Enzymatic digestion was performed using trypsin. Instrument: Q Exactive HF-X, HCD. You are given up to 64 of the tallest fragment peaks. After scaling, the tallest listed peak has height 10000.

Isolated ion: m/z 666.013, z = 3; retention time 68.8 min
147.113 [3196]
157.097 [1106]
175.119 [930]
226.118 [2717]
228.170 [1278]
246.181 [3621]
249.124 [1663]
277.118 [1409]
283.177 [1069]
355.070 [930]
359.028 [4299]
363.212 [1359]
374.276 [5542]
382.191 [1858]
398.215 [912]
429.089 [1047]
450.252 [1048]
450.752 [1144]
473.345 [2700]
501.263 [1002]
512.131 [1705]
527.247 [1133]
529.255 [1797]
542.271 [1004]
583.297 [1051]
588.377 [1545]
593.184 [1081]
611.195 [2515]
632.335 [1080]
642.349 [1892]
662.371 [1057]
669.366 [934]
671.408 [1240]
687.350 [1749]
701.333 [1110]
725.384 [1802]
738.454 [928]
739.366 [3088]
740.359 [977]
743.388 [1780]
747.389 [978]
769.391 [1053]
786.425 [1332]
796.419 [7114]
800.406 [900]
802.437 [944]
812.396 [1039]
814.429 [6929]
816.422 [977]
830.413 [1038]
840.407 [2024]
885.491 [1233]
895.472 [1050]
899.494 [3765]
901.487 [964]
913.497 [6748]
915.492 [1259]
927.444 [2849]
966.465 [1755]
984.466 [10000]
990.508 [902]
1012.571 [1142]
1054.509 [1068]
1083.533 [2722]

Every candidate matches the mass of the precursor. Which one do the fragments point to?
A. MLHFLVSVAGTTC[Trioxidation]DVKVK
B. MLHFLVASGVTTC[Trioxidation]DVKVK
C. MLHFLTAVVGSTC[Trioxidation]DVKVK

C.

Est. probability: 90%
Assignments: 147.113 y1 | 157.097 internal VG | 228.170 y2-H2O | 246.181 y2 | 374.276 y3 | 382.191 b3 | 473.345 y4 | 501.263 a4 | 529.255 b4 | 542.271 y10^2 | 583.297 y11-NH3^2 | 588.377 y5 | 642.349 b5 | 725.384 b6-H2O | 739.366 y6 | 743.388 b6 | 796.419 b7-H2O | 814.429 b7 | 840.407 y7 | 913.497 b8 | 927.444 y8 | 966.465 y9-H2O | 984.466 y9 | 1012.571 b9 | 1083.533 y10